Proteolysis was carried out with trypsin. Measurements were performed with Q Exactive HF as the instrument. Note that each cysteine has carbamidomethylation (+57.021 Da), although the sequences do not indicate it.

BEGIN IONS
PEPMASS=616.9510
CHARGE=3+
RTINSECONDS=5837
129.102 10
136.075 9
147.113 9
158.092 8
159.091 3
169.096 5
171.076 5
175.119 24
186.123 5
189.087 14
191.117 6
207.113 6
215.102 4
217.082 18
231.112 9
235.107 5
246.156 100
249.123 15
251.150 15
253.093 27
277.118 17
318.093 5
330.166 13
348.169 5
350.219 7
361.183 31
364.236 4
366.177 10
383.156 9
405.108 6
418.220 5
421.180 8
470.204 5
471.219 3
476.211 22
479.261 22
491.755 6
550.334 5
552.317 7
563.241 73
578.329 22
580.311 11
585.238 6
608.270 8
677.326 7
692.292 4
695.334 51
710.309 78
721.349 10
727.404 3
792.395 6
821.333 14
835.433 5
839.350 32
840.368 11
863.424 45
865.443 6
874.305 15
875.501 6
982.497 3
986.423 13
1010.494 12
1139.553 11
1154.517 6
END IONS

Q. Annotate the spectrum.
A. 158.092 is y1-NH3; 169.096 is internal-PA; 175.119 is y1; 189.087 is a2; 207.113 is internal-FS-CO; 217.082 is b2; 235.107 is internal-FS; 246.156 is y2; 249.123 is internal-FE-CO; 253.093 is internal-HD; 277.118 is internal-FE; 318.093 is internal-SDD; 330.166 is b3; 348.169 is b6++; 361.183 is y3; 364.236 is internal-LLH; 366.177 is internal-LHD; 421.180 is internal-HDPA; 476.211 is y4; 552.317 is a5; 563.241 is y5; 580.311 is b5; 677.326 is b6-H2O; 695.334 is b6; 710.309 is y6; 792.395 is b7; 835.433 is a8; 839.350 is y7; 863.424 is b8; 982.497 is a9; 986.423 is y8; 1010.494 is b9; 1154.517 is y10

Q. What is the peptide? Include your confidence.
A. {"SELLHDPAFEFSDDAR": "almost certain, 99%"}
Probable second peptide in the scan: LHVEVPSLVCEDCYK [z=3] - 147.113 is y1; 251.150 is b2; 350.219 is b3; 470.204 is y3; 479.261 is b4; 578.329 is b5; 874.305 is y6; 875.501 is b8